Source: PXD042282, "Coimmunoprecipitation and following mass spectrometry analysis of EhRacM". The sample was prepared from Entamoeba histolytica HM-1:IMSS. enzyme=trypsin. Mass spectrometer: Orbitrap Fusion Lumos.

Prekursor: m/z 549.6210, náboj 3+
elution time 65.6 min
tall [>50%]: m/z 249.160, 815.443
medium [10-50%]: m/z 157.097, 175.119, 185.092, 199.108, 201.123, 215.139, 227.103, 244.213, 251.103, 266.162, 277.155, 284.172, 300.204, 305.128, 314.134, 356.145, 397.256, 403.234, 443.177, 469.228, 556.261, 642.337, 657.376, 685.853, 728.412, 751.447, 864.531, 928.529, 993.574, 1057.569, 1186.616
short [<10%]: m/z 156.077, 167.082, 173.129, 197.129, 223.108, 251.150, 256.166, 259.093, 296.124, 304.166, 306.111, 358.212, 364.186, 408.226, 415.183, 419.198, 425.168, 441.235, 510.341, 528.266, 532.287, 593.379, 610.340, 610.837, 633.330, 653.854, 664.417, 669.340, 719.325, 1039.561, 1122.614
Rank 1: IYSPEEISAM(ox)IIHK 99%
Mods: oxidation on M10 | Elemental formula: C74H119N17O23S | Calculated monoisotopic mass: 1645.8385 Da | Bond coverage: 11 of 13 | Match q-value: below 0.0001 | From protein: Heat shock protein 70 family (EHI_001950, C4M5K9) | Species: Entamoeba histolytica | Precursor neutral mass: 1645.841 Da | Order not shown by the fragments: I1-Y2, H13-K14
Assigned peaks:
157.097 int(SP-CO)
167.082 int(SP-H2O)
173.129 int(IS-CO)
185.092 int(SP)
199.108 int(PE-CO)
201.123 int(IS)
223.108 int(YS-CO)
227.103 int(PE)
249.160 a2
251.103 int(YS)
251.150 int(IH)
259.093 int(EE)
266.162 y2-H2O
277.155 b2
284.172 y2
296.124 int(SPE-H2O)
306.111 int(SAM(ox))
314.134 int(SPE)
356.145 int(PEE)
364.186 b3
397.256 y3
408.226 y7²⁺
419.198 int(ISAM(ox))
443.177 int(SPEE)
469.228 int(PEEI)
510.341 y4
556.261 int(PEEIS)
593.379 y5-CH4SO
610.340 y11-CH4SO²⁺
610.837 y11-CH4SO²⁺ 13C
633.330 y11-H2O²⁺
642.337 y11²⁺
653.854 y12-CH4SO²⁺
657.376 y5
664.417 y6-CH4SO
685.853 y12²⁺
719.325 b6
728.412 y6
751.447 y7-CH4SO
815.443 y7
864.531 y8-CH4SO
928.529 y8
993.574 y9-CH4SO
1039.561 y9-H2O
1057.569 y9
1122.614 y10-CH4SO
1186.616 y10